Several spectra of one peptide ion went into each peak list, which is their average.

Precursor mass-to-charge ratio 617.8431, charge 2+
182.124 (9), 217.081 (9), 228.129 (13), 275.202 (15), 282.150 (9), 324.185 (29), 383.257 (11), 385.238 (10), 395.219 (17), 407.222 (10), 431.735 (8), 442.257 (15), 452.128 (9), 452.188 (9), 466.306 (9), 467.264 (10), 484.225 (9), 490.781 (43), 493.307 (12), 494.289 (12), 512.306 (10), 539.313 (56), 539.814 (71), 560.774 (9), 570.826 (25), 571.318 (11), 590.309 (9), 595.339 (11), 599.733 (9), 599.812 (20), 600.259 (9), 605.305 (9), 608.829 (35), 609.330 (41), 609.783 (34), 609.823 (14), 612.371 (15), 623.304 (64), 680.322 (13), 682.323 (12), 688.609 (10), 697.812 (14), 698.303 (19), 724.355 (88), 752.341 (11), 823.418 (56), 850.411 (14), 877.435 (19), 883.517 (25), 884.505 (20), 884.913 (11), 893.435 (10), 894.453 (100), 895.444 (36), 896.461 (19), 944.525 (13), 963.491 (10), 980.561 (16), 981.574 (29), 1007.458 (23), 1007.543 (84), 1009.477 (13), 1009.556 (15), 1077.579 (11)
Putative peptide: QVLAVTPTYSR
Certainty: 99%
Molecular formula: C55H91N15O17; Share of listed intensity explained: 49%; Cleavages seen: 5 of 10
Peak assignments:
m/z 228.129: b2+
m/z 324.185: b3-NH3+
m/z 383.257: int VLAV
m/z 385.238: int LAVT
m/z 395.219: b4-NH3+
m/z 493.307: b5-H2O+
m/z 494.289: b5-NH3+
m/z 595.339: b6-NH3+
m/z 605.305: y5-H2O+
m/z 608.829: precursor-H2O++
m/z 609.330: precursor-NH3++
m/z 609.823: precursor-NH3++ 13C
m/z 612.371: b6+
m/z 623.304: y5+
m/z 724.355: y6+
m/z 823.418: y7+
m/z 877.435: y8-NH3+
m/z 894.453: y8+
m/z 895.444: y8+ 13C
m/z 896.461: y8+ 13C2
m/z 1007.543: y9+

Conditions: The sample material stems from Zea mays. Fragmented using CID.